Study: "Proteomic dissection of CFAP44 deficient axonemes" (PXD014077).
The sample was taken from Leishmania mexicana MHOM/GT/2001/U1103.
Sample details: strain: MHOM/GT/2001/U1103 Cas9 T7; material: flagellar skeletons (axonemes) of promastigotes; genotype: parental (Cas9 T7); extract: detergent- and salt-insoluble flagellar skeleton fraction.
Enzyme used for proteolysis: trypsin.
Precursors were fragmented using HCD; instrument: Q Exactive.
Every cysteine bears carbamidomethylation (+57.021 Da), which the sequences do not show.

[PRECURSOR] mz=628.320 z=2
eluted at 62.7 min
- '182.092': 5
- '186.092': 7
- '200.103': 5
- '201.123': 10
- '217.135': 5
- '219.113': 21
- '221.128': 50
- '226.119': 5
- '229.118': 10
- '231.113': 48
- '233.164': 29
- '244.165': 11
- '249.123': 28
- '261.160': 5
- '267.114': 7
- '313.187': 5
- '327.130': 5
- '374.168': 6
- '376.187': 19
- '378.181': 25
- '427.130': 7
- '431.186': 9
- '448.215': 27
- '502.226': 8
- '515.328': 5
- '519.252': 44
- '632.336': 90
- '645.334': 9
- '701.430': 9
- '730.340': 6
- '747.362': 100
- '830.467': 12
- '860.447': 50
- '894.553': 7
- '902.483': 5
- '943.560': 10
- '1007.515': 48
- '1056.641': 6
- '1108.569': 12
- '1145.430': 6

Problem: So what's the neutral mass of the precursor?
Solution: Neutral mass = 2 × (m/z − 1.00728) = 1254.625 Da.

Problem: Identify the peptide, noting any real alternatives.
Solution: FTFIDLAGSER
ID confidence: 0.99

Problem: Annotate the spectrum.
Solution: {"internal ID-CO": 201.123, "a2": 221.128, "internal ID": 229.118, "b2-H2O": 231.113, "internal FI-CO": 233.164, "b2": 249.123, "internal FI": 261.160, "y3-NH3": 374.168, "internal FID": 376.187, "b3-H2O": 378.181, "y4-NH3": 431.186, "y4": 448.215, "y5-NH3": 502.226, "y5": 519.252, "y6": 632.336, "y7-NH3": 730.340, "y7": 747.362, "y8": 860.447, "y9": 1007.515, "y10": 1108.569}